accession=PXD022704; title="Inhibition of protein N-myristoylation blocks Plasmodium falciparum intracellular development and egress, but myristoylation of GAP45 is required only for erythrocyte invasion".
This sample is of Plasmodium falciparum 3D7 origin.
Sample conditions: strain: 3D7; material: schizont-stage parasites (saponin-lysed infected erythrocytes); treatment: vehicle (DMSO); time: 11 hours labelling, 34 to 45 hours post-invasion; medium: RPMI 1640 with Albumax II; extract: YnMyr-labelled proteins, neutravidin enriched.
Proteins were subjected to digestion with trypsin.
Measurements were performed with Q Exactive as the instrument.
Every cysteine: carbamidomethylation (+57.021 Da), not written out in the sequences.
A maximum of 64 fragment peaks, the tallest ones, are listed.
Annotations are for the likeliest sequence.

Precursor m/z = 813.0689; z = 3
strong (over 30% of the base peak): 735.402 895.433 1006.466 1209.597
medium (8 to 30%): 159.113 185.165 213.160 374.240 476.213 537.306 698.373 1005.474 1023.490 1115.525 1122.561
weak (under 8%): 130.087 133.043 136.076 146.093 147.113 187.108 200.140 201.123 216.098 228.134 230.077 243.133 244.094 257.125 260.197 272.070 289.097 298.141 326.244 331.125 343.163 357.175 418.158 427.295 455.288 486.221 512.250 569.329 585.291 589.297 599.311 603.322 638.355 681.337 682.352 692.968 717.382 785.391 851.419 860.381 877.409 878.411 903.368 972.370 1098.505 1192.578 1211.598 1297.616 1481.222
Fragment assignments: 147.113 is y1 | 260.197 is y2 | 374.240 is y3 | 537.306 is y4 | 638.355 is y5 | 735.402 is y6 | 895.433 is y7 | 1023.490 is y8 | 512.250 is y8++ | 1122.561 is y9 | 1209.597 is y10 | 213.160 is b2 | 326.244 is b3 | 455.288 is b4 | 569.329 is b5 | 698.373 is b6 | 1115.525 is b10 | 130.087 is y1-NH3 | 878.411 is y7-NH3 | 1005.474 is y8-H2O | 1006.466 is y8-NH3 | 1192.578 is y10-NH3 | 1098.505 is b10-NH3 | 1297.616 is b12-H2O | 185.165 is a2 | 159.113 is int(SV-CO) | 187.108 is int(SV) | 200.140 is int(VQ-CO) | 201.123 is int(IS) | 216.098 is int(TN) | 228.134 is int(VQ) | 230.077 is int(ND) | 243.133 is int(IE) | 244.094 is int(EN) | 289.097 is int(QC) | 331.125 is int(NES) | 343.163 is int(NDI) | 357.175 is int(IEN) | 418.158 is int(STND) | 476.213 is int(PTYN) | 486.221 is int(IENE) | 589.297 is int(PTYNI) | 133.043 is C(cam) immonium | 136.076 is Y immonium
Rank 1: VIIENESTNDISVQCPTYNIK (firm, 99%)
Modifications: only the fixed ones | Formula: C104H169N27O38S | Monoisotopic mass: 2436.1843 Da | Error: +0.3 ppm | Explained intensity: 91% | Backbone bonds with an ion: 16 of 20 | From protein: High molecular weight rhoptry protein 3 (RhopH3, Q8I395) | Order not fixed by the main ion series: V1-I2, S7-D10